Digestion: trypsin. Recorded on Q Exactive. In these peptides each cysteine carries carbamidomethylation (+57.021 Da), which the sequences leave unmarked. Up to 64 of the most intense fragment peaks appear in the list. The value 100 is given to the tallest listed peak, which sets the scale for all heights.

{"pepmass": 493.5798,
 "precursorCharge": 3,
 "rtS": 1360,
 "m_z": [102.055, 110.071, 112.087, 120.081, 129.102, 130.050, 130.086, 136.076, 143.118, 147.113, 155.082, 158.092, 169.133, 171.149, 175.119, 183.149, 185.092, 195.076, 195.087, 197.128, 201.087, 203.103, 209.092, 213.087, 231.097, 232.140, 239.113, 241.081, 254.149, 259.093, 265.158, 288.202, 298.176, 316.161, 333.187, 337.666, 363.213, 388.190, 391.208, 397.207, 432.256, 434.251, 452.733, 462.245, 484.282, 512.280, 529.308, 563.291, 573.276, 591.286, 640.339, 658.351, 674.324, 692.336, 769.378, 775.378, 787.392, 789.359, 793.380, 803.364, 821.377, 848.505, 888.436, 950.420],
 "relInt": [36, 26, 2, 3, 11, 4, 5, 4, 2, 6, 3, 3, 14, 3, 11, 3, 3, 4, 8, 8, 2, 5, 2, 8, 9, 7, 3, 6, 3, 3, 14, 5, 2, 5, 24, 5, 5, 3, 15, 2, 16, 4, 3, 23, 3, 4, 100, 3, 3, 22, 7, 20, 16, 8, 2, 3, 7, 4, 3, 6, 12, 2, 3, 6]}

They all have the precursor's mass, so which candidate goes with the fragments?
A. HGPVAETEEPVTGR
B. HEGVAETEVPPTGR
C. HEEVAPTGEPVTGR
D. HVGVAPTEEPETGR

The peptide is HGPVAETEEPVTGR (A). The number of matched b and y ions is 16 for A, 3 for B, 9 for C and 3 for D.

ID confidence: near certain, 99%
Matched peaks:
102.055,immonium E
110.071,immonium H
112.087,immonium R-NH3
155.082,int. GP
158.092,y1-NH3
169.133,int. PV-CO
175.119,y1
195.087,b2
197.128,int. PV
201.087,int. AE
203.103,int. ET-CO
213.087,int. ET-H2O
231.097,int. ET
232.140,y2
241.081,int. EE-H2O
254.149,int. GPV
259.093,int. EE
265.158,y5²⁺
298.176,int. PVT
316.161,y3-NH3
333.187,y3
337.666,b7-H2O²⁺
363.213,a4
391.208,b4
397.207,int. PVAE
432.256,y4
434.251,a5
462.245,b5
512.280,y5-NH3
529.308,y5
563.291,a6
573.276,b6-H2O
591.286,b6
640.339,y6-H2O
658.351,y6
674.324,b7-H2O
692.336,b7
769.378,y7-H2O
787.392,y7
793.380,a8
803.364,b8-H2O
821.377,b8
888.436,y8
950.420,b9